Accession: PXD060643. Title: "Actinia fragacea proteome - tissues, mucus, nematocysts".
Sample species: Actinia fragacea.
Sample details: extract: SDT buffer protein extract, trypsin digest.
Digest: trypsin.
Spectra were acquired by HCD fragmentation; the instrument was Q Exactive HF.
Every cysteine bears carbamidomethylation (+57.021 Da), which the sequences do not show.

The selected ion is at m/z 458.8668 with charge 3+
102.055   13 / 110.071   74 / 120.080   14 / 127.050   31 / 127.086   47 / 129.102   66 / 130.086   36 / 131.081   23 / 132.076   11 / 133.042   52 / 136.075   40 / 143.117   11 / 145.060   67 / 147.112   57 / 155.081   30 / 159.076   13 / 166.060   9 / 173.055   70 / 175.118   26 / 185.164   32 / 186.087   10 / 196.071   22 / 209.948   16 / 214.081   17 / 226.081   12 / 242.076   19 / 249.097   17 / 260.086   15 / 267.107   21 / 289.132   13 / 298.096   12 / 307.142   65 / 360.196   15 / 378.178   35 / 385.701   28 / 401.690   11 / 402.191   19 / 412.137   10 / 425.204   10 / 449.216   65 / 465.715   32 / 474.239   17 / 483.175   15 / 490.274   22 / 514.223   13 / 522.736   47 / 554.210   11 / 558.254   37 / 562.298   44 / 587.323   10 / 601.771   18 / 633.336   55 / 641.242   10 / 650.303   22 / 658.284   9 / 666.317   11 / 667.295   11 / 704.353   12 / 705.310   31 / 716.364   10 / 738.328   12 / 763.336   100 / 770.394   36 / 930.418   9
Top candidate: DGSANCHAIAACK - confident
Formula: C53H87N19O20S2 | Monoisotopic mass: 1373.5816 Da | Error: -2.2 ppm | Explained intensity: 59% | Bonds covered: 11 of 12 | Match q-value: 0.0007 | From protein: Latent-transforming growth factor beta-binding protein 3-like (LOC116295760, A0A6P8HT18) | Measured neutral mass: 1373.579 Da
Fragment assignments:
m/z 110.071: Imm-H
m/z 129.102: y1-18
m/z 130.086: y1-17
m/z 131.081: int SA-28
m/z 133.042: Imm-C(cam)
m/z 145.060: a2
m/z 147.112: y1
m/z 159.076: int SA
m/z 173.055: b2
m/z 186.087: int AN
m/z 242.076: b3-18
m/z 260.086: b3
m/z 289.132: y2-18
m/z 298.096: int CH
m/z 307.142: y2
m/z 378.178: y3
m/z 385.701: y7^2+
m/z 412.137: int NCH
m/z 449.216: y4
m/z 465.715: y8^2+
m/z 483.175: int ANCH
m/z 514.223: y9-17^2+
m/z 522.736: y9^2+
m/z 558.254: y10^2+
m/z 562.298: y5
m/z 601.771: y11^2+
m/z 633.336: y6
m/z 770.394: y7
m/z 930.418: y8